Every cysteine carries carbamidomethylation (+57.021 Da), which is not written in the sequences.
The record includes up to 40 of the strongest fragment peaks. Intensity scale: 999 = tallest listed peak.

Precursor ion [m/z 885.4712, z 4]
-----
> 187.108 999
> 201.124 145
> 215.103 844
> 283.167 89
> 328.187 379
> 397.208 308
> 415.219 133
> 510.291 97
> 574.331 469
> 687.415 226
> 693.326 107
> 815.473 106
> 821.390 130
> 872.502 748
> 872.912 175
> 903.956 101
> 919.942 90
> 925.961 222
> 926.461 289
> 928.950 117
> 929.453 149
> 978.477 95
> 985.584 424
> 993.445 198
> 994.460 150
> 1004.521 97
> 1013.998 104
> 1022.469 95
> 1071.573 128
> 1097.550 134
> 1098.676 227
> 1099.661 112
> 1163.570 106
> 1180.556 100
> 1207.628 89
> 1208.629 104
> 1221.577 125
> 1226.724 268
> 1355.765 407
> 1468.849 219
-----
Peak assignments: y5 574.331, y6 687.415, y7 815.473, y8 872.502, y9 985.584, y11 1226.724, y12 1355.765, y13 1468.849, y22^2 1208.629, y28^3 1004.521, b2 215.103, b3 328.187, b4 415.219, b4-18 397.208, b5-18 510.291, a2 187.108, internal-LS 201.124
Interpretation: DVLSLAVGPRDPDEGVSPEHLEQLLGQLGQTLR (prob. 90%)
Chemical formula: C153H252N44O52
Calculated mass: 3537.8427 Da
Intensity explained: 66%
Bonds covered: 13 of 32
Taxon: Homo sapiens
Measured neutral mass: 3537.856 Da

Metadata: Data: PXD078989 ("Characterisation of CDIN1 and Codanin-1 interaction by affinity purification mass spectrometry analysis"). Source species: Homo sapiens. Recorded for this sample: strain: HUDEP-2. Protein digestion was performed with trypsin. The mass spectrometer used was Q Exactive, with HCD as the fragmentation method.